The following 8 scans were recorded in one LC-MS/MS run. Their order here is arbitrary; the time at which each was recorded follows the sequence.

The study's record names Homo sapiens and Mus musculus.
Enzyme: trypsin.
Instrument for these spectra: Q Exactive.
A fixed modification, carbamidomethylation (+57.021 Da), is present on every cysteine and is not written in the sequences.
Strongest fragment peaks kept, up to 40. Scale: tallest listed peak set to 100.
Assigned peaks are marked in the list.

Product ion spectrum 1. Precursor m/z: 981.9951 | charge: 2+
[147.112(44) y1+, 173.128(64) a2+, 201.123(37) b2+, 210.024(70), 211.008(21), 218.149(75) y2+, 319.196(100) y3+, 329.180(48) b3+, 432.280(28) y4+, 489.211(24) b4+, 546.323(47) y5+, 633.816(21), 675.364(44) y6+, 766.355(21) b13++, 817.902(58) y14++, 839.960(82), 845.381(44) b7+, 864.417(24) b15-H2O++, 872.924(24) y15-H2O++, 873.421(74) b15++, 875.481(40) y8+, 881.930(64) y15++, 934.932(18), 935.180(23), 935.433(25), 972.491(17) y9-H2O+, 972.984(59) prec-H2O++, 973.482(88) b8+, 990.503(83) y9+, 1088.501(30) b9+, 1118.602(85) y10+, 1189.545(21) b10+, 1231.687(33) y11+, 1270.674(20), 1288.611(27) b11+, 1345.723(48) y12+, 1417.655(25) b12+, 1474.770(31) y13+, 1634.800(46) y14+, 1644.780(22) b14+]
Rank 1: SLQCENLKDTVENLTAK (confidence 0.99)
Retention time: 108.0 min

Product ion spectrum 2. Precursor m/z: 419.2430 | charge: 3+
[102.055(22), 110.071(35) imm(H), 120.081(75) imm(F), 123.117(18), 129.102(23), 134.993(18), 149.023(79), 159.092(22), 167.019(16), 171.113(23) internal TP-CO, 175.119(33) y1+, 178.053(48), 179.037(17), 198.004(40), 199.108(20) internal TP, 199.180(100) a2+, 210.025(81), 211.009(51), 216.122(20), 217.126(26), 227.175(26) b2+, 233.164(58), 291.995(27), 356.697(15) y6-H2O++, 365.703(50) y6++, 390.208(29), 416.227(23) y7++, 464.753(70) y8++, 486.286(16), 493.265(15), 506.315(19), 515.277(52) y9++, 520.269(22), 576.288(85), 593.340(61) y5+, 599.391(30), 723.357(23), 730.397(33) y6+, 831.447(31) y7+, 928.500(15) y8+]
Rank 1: LLTPTHSFLAR (confidence 0.99)
Retention time: 91.7 min

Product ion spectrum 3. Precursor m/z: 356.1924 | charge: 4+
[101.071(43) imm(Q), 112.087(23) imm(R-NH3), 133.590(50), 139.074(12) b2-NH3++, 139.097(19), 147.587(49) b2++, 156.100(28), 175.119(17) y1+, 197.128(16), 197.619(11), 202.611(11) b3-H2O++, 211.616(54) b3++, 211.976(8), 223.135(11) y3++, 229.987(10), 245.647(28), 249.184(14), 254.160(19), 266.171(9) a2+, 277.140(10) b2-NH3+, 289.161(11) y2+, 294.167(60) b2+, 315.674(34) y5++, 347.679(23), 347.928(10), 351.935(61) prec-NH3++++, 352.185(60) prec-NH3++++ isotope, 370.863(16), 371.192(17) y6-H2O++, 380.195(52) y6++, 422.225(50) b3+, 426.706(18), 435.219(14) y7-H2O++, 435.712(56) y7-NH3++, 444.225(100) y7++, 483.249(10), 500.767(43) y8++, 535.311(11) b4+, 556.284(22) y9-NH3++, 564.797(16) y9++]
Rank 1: RHQLQEANRNR (confidence 0.99)
Retention time: 25.6 min

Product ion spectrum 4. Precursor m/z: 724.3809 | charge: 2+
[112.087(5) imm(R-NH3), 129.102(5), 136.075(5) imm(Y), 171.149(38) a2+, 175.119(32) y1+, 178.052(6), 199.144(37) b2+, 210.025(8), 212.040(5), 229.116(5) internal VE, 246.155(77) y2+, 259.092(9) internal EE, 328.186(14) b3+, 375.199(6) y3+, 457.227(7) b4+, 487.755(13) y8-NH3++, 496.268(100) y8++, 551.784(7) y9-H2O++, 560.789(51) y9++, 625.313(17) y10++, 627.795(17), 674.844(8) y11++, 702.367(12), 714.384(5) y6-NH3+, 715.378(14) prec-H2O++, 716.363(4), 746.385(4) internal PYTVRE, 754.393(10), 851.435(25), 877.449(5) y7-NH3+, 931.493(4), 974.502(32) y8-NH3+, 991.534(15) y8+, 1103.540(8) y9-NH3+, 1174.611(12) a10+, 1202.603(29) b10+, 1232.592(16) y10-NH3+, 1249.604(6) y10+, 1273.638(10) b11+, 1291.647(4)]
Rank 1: VVEEPYTVREAR (confidence 0.99)
Retention time: 61.0 min

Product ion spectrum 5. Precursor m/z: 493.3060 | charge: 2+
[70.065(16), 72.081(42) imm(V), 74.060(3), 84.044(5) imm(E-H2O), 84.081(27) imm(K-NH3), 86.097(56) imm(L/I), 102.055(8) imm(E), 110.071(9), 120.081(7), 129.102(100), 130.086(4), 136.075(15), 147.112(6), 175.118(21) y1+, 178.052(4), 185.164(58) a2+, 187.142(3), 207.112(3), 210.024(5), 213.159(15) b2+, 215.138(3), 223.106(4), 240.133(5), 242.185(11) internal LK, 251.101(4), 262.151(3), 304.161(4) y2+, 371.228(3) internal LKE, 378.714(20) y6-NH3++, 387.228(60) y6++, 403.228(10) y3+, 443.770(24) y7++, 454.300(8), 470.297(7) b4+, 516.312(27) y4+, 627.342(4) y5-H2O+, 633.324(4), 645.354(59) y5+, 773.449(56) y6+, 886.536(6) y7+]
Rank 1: VLKEIVER (confidence 0.99)
Retention time: 57.6 min

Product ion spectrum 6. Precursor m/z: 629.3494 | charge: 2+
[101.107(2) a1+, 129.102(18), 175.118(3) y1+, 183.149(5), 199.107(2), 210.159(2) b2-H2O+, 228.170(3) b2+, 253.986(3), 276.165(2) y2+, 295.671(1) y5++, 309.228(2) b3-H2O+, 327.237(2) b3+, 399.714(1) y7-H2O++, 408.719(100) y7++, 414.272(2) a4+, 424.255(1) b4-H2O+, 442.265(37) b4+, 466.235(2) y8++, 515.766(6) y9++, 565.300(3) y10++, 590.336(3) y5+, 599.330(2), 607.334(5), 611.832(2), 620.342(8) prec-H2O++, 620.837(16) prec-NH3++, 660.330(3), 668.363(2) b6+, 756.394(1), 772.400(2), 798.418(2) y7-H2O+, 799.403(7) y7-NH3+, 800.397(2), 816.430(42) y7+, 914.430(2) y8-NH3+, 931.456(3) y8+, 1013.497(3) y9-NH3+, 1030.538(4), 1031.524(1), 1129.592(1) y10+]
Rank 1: KVVDPETGRTR (confidence 0.99)
Retention time: 28.2 min

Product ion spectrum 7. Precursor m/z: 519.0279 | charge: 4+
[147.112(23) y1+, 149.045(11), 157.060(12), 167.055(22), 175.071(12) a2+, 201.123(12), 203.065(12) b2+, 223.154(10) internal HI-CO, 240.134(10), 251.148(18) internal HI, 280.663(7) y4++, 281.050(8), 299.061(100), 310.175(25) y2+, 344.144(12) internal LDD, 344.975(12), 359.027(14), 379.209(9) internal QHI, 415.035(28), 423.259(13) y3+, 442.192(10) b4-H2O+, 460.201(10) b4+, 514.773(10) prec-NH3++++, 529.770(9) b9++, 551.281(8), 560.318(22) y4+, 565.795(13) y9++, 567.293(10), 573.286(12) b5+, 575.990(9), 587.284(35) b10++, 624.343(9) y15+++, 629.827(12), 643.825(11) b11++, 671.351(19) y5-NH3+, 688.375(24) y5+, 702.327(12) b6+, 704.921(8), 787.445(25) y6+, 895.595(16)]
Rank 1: SDKELEKLDDIVQHIYK (confidence 0.99)
Retention time: 131.0 min

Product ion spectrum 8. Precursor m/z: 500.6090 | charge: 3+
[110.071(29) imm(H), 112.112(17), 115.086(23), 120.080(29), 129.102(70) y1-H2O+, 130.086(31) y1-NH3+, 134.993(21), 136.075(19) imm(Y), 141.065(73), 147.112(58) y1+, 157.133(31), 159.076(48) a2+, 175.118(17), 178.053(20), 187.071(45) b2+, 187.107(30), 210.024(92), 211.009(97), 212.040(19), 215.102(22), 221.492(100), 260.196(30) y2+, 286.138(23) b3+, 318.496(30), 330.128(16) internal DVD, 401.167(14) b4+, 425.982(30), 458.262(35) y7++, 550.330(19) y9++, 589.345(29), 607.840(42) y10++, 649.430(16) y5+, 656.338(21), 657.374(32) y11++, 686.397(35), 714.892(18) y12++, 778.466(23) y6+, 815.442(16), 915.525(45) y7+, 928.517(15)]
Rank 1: ADVDAIHEYLLLK (confidence 0.99)
Looks chimeric with: IANFKIEPPGLFR, 3+, precursor 501.29. Ions: y1+ 175.118, y5+ 589.345, y6+ 686.397, y7+ 815.442, y8+ 928.517
Retention time: 123.6 min